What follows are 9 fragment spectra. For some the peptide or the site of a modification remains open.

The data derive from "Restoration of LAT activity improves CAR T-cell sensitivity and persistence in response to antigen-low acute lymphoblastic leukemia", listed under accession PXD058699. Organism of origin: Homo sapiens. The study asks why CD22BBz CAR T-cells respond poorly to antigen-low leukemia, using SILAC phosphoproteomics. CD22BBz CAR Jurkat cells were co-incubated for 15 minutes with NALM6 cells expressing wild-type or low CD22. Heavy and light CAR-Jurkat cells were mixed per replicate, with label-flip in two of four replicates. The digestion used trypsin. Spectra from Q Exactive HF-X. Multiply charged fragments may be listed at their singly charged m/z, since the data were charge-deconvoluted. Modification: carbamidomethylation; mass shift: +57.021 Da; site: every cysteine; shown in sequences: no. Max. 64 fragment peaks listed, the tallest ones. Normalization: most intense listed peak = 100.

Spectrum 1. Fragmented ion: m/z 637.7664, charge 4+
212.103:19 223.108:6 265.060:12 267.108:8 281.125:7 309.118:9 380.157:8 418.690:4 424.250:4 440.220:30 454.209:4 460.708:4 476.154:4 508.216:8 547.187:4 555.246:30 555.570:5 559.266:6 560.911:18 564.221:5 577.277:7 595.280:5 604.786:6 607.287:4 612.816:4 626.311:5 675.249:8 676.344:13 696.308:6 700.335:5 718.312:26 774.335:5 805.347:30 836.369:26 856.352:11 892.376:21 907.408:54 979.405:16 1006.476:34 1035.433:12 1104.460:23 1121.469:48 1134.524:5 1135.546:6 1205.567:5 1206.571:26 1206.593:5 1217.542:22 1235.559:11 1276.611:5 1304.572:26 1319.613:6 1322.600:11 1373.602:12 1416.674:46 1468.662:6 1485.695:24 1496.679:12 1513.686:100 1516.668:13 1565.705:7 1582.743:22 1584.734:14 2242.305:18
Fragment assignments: 212.103: y4-17^2; 267.108: b2; 440.220: y4; 460.708: b8^2; 555.246: y5; 612.816: b12-98^2; 626.311: b6-98; 696.308: b13-18^2; 718.312: y6; 805.347: y7; 892.376: y8; 979.405: y9; 1035.433: b9; 1104.460: b10-18; 1217.542: b11-18; 1235.559: b11; 1304.572: b12-18; 1322.600: b12
Sequences that fit:
  HEAGR(+6)S(ph)PVDSLSSCSSSYDGSDR(+6) - 0.98
Mods: a heavy SILAC label on R5, phosphorylation on S6 and a heavy SILAC label on R23 | Molecular formula: C84[13C]12H151N32O45PS | Theoretical neutral mass: 2547.0372 Da | Taxon: Homo sapiens | Observed mass: 2547.036 Da

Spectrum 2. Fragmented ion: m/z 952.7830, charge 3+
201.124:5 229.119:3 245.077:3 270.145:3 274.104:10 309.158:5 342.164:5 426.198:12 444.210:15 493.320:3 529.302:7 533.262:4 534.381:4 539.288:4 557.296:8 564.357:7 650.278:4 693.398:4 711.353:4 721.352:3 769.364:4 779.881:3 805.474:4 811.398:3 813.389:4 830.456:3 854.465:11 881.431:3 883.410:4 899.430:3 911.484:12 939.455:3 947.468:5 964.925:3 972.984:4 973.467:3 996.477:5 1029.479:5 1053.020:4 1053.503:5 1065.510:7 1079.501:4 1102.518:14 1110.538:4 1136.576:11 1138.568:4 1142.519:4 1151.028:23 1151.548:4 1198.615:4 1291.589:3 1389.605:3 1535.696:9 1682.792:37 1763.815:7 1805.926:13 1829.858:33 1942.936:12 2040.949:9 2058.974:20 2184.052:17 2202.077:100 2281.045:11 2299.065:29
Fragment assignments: 274.104: b3; 309.158: int PPN; 426.198: b5-18; 444.210: b5; 529.302: a6; 539.288: b6-18; 557.296: b6; 650.278: int PPNPED; 811.398: b16-98^2; 883.410: y15^2; 911.484: y8; 947.468: y17-98^2; 964.925: b18-17^2; 972.984: b19-98^2; 1053.020: y19-98^2; 1151.028: b21-18^2; 2202.077: y20-98
Sequences that fit:
  TGDLGIPPNPEDR(+6)SPS(ph)PEPIYNSEGK(+4) - 0.50
  TGDLGIPPNPEDR(+6)S(ph)PSPEPIYNSEGK(+4) - 0.40
The fragments leave the site open.
Taxon: Homo sapiens | Observed mass: 2855.327 Da

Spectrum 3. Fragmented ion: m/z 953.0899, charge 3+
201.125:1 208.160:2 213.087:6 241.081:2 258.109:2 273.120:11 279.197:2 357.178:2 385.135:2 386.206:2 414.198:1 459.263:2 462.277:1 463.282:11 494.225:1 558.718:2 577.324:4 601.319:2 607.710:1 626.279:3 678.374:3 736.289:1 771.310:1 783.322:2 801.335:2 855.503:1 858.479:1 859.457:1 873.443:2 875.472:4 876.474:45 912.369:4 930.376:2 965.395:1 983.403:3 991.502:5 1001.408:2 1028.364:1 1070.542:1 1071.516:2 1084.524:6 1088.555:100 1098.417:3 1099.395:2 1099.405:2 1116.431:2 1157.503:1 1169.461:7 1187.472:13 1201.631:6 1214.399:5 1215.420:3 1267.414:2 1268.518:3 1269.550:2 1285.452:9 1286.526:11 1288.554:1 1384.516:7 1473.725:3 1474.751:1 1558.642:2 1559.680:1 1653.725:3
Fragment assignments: 201.125: int LS; 208.160: y2; 213.087: int PD; 241.081: b2-18; 258.109: int ADA; 273.120: int SGQ; 279.197: y3; 357.178: int ADAV; 385.135: b4-98; 386.206: int SGQL; 414.198: int PTTN; 463.282: y5; 577.324: y6; 601.319: y12^2; 626.279: int PDPTTN; 678.374: y7; 801.335: b8-98; 859.457: y9-17; 876.474: y9; 930.376: b9-98; 991.502: y10; 1001.408: b10-98; 1070.542: y11-18; 1071.516: y11-17; 1088.555: y11; 1099.395: b10; 1116.431: b11-98; 1187.472: b12-98; 1201.631: y12; 1214.399: b11; 1285.452: b12; 1286.526: b13-98; 1384.516: b13; 1558.642: b16-98
Sequences that fit:
  EEGS(ph)LSDTEADAVSGQLPDPTTNPSAGK(+4) - 0.45
  EEGSLS(ph)DTEADAVSGQLPDPTTNPSAGK(+4) - 0.40
  EEGSLSDT(ph)EADAVSGQLPDPTTNPSAGK(+4) - 0.10
The fragments leave the site open.
Taxon: Homo sapiens | Observed mass: 2856.248 Da

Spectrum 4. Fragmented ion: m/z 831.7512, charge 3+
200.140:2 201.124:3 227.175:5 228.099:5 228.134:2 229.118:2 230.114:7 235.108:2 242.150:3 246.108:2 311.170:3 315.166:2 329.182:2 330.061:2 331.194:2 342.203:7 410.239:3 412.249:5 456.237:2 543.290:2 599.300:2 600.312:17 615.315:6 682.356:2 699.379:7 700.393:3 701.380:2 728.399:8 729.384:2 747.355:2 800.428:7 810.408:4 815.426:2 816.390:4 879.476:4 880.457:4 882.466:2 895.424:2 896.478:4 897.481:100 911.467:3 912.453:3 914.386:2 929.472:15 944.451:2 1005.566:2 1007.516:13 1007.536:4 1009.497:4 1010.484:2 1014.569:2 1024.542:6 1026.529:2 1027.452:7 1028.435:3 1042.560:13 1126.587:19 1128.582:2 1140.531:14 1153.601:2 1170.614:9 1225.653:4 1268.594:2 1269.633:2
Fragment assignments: 200.140: int NL-28; 201.124: int LS; 227.175: b2; 228.134: int NL; 229.118: int LD; 230.114: int TQ; 242.150: int LQ; 311.170: int QVT-18; 315.166: int LSN; 329.182: int QVT; 342.203: b3; 412.249: y3; 543.290: y4; 600.312: y5; 615.315: b6-98; 682.356: y6-17; 699.379: y6; 728.399: b7-98; 800.428: y7; 815.426: b8-98; 879.476: y8-18; 880.457: y8-17; 882.466: y16-17^2; 897.481: y8; 929.472: b9-98; 1007.536: y9-18; 1027.452: b9; 1042.560: b10-98; 1126.587: y10; 1140.531: b10; 1170.614: b11-98; 1225.653: y11; 1268.594: b11
Sequences that fit:
  LLDFGS(ph)LSNLQVTQPTVGMNFK(+4) - 0.75
  LLDFGSLS(ph)NLQVTQPTVGMNFK(+4) - 0.25
The fragments leave the site open.
Taxon: Homo sapiens | Observed mass: 2492.232 Da

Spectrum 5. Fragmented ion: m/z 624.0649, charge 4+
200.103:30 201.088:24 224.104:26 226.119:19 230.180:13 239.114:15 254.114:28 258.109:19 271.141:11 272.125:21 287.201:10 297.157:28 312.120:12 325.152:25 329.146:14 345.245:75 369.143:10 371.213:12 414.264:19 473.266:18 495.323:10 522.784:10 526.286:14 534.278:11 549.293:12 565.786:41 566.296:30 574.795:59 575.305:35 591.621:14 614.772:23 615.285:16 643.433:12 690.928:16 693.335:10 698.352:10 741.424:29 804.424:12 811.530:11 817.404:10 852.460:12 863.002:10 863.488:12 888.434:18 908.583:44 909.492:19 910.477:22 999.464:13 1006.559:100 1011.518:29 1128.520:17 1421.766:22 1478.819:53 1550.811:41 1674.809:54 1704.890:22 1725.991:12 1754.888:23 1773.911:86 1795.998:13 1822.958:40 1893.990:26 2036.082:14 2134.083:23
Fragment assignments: 200.103: int AGA; 201.088: b2; 230.180: y2-18; 254.114: b3-18; 258.109: int EAG; 271.141: int AAQ; 272.125: b3; 287.201: int PGK(+4); 325.152: b4-18; 329.146: int AQE; 345.245: y3; 371.213: y6^2; 414.264: y4-98; 473.266: int PGK(+4)GE; 495.323: int PPAPK(+4); 643.433: y6-98; 690.928: y14-98^2; 741.424: y6; 811.530: y8-98; 908.583: y9-98; 1006.559: y9; 1478.819: y14; 1795.998: y19-98; 1822.958: y18; 1893.990: y19; 2134.083: y21-17
Sequences that fit:
  EAAAQEAGADTPGK(+4)GEPPAPK(+4)S(ph)PPK(+4) - 0.90
Mods: a SILAC label on K14, a SILAC label on K21, phosphorylation on S22 and a SILAC label on K25 | Molecular formula: C103H154[2H]12N29O40P | Theoretical neutral mass: 2492.2338 Da | Taxon: Homo sapiens | Observed mass: 2492.230 Da

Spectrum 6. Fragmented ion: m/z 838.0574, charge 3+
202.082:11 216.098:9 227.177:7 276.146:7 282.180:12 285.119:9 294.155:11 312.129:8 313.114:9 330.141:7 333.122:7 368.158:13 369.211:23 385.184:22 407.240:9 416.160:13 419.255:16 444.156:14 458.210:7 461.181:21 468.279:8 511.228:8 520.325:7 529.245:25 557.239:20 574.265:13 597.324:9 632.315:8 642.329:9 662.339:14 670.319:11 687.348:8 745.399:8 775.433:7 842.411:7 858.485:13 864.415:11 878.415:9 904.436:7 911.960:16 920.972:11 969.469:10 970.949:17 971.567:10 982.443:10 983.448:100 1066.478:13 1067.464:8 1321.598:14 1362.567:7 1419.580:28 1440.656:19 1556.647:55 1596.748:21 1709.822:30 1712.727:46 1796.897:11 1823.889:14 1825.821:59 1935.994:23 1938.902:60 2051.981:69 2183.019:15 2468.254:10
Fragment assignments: 202.082: int SN; 216.098: b3; 227.177: int LL; 282.180: y2; 294.155: int GVH; 312.129: b4-18; 313.114: b4-17; 330.141: b4; 333.122: int SNM; 369.211: y3; 407.240: int IGVH; 444.156: b5-17; 461.181: b5; 468.279: y4; 557.239: b6-17; 574.265: b6; 597.324: y5; 670.319: b7-17; 687.348: b7; 864.415: y16-98^2; 920.972: y17-98^2; 983.448: y8; 1066.478: y9-98; 1321.598: y12-98; 1362.567: y11; 1419.580: y12; 1556.647: y13; 1712.727: y15; 1825.821: y16; 1938.902: y17; 2051.981: y18; 2183.019: y19
Sequences that fit:
  AGSNMLLIGVHGPTT(ph)PCEEVSMK(+4) - 0.90
  AGSNMLLIGVHGPT(ph)TPCEEVSMK(+4) - 0.05
The fragments leave the site open.
Mods: phosphorylation on T15 and a SILAC label on K23 | Molecular formula: C102H167[2H]4N28O37PS3 | Theoretical neutral mass: 2511.1511 Da | Taxon: Homo sapiens | Observed mass: 2511.150 Da

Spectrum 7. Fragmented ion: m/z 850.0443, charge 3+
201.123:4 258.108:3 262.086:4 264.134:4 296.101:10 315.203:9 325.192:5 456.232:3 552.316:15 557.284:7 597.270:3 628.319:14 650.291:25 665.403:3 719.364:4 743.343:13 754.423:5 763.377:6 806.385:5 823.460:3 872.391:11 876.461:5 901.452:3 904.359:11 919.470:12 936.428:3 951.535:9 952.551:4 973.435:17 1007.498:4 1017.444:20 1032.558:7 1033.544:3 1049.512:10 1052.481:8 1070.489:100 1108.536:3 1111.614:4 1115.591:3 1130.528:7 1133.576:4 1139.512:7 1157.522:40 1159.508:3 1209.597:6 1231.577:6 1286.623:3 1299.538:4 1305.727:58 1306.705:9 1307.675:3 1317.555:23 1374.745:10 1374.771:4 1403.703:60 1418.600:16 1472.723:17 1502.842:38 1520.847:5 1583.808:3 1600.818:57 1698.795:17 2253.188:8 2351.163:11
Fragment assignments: 201.123: b2; 262.086: int TC; 325.192: y3; 456.232: y4; 557.284: y5; 628.319: y6; 743.343: y7; 806.385: b8-98; 872.391: y8; 904.359: b8; 919.470: b9-98; 973.435: y9; 1017.444: b9; 1032.558: b10-98; 1052.481: y10-18; 1070.489: y10; 1130.528: b10; 1139.512: y11-18; 1157.522: y11; 1231.577: b11; 1299.538: y12-18; 1317.555: y12; 1418.600: y13
Sequences that fit:
  SLSK(+4)S(ph)DSDLLTCSPTEDATMGSR(+6) - 0.40
  SLS(ph)K(+4)SDSDLLTCSPTEDATMGSR(+6) - 0.35
  SLSK(+4)SDS(ph)DLLTCSPTEDATMGSR(+6) - 0.20
The fragments leave the site open.
Taxon: Homo sapiens | Observed mass: 2547.111 Da

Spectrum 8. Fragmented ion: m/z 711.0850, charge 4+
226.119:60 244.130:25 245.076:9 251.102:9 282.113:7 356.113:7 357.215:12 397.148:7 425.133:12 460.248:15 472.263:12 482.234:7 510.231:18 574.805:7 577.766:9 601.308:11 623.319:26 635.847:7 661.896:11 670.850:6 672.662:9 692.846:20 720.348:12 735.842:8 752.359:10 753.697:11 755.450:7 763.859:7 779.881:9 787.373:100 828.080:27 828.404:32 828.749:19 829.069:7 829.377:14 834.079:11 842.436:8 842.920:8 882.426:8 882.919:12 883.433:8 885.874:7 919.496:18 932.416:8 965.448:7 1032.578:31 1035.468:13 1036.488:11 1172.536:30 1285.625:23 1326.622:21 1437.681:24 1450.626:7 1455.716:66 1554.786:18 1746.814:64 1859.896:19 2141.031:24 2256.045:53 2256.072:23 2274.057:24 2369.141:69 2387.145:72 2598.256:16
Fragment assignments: 226.119: b3-18; 244.130: b3; 357.215: b4; 397.148: int DSGH; 460.248: y8^2; 472.263: y4; 601.308: y5; 787.373: y7; 882.919: y17-98^2; 919.496: y8; 1032.578: y9; 2274.057: y22-98; 2387.145: y23-98
Sequences that fit:
  GSVILDSGHLS(ph)TASSSDDLK(+4)GEEGSFR(+6) - 0.25
  GSVILDSGHLSTAS(ph)SSDDLK(+4)GEEGSFR(+6) - 0.20
  GSVILDSGHLST(ph)ASSSDDLK(+4)GEEGSFR(+6) - 0.15
  GSVILDSGHLSTASSS(ph)DDLK(+4)GEEGSFR(+6) - 0.10
The fragments leave the site open.
Observed mass: 2840.311 Da

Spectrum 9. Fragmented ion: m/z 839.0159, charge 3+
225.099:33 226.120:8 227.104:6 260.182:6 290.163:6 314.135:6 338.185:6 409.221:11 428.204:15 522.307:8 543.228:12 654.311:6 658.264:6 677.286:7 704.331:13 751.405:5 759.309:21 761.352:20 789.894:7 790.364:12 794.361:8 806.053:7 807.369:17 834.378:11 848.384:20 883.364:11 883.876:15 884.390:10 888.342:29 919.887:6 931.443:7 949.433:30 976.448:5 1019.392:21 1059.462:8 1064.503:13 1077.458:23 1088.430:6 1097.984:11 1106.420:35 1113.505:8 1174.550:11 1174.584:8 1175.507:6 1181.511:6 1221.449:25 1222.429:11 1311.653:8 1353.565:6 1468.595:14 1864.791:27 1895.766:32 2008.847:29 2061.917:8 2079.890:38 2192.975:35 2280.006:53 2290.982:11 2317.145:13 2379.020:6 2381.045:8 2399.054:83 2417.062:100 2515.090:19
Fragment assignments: 225.099: b2; 290.163: b6^2; 338.185: b3; 409.221: b4; 428.204: y3; 522.307: b5; 543.228: y4; 658.264: y5; 677.286: y11^2; 759.309: y6; 888.342: y7; 919.887: y16-98^2; 1019.392: y8; 1064.503: b11-98; 1106.420: y9; 1221.449: y10; 1311.653: b13-98; 1353.565: y11; 1468.595: y12; 1895.766: y17-98; 2008.847: y18-98; 2079.890: y19-98; 2192.975: y20-98; 2280.006: y21-98; 2290.982: y20
Sequences that fit:
  HSLALGS(ph)ATEDK(+4)DSMETDDCSR(+6) - 0.75
  HSLALGSAT(ph)EDK(+4)DSMETDDCSR(+6) - 0.25
The fragments leave the site open.
Taxon: Homo sapiens | Observed mass: 2514.026 Da